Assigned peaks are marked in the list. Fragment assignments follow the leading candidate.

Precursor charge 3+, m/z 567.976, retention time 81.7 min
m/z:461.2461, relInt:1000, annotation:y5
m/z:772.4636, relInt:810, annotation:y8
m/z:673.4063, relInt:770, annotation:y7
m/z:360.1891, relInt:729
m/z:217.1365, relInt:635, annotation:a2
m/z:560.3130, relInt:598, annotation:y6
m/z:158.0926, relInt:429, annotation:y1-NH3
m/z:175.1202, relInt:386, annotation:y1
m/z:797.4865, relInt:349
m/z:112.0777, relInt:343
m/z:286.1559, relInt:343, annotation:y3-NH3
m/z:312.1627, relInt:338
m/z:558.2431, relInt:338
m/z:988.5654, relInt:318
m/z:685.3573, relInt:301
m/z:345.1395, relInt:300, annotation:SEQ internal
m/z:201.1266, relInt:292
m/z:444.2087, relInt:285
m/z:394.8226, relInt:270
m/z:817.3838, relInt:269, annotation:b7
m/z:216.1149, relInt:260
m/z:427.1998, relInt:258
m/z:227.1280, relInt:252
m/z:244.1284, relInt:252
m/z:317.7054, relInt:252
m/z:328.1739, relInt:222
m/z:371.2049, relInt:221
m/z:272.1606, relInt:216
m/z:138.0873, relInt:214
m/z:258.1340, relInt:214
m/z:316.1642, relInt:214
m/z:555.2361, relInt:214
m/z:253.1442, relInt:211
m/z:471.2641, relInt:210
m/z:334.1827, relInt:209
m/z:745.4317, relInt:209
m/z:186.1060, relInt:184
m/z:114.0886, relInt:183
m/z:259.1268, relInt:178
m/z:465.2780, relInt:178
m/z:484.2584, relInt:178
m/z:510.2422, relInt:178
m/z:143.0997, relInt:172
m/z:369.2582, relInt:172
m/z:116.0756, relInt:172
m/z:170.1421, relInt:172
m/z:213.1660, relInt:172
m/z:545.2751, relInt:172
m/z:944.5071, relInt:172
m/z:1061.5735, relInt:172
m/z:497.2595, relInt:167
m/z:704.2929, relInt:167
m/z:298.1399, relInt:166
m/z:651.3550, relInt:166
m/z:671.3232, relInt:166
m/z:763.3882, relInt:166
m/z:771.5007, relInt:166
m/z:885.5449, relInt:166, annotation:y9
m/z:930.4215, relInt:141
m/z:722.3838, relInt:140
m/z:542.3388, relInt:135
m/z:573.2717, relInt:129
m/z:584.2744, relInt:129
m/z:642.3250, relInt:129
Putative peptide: MLDISEQIVLVTGGAR
Assignment confidence: very likely
Chemical formula: C73H128N20O24S
Monoisotopic mass: 1700.9131 Da
Bond coverage: 6 of 15
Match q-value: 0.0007
Protein match: Dehydrogenases with different specificities (Related to short-chain alcohol dehydrogenases) (Cgl0719, Q8NSF7)
Position in protein: 1-16
Organism: Corynebacterium glutamicum
Precursor neutral mass: 1700.906 Da

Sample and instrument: The material is from Corynebacterium glutamicum ATCC 13032. The study examines how the soil bacterium Corynebacterium glutamicum adjusts its proteome to iron limitation during growth in glucose minimal medium. Wild-type cells were grown with regular (36 µM) or low (1 µM) iron in biological triplicates, with technical replicates, and harvested in late exponential phase. They were analysed by shotgun nanoLC-MS/MS and SWATH-MS quantification. Sample conditions: strain: ATCC 13032; genotype: wild type; material: cells; medium: glucose minimal medium; time: late exponential phase; treatment: regular iron; dose: 36 µM iron. Digest: trypsin. Spectrometer: TripleTOF 6600.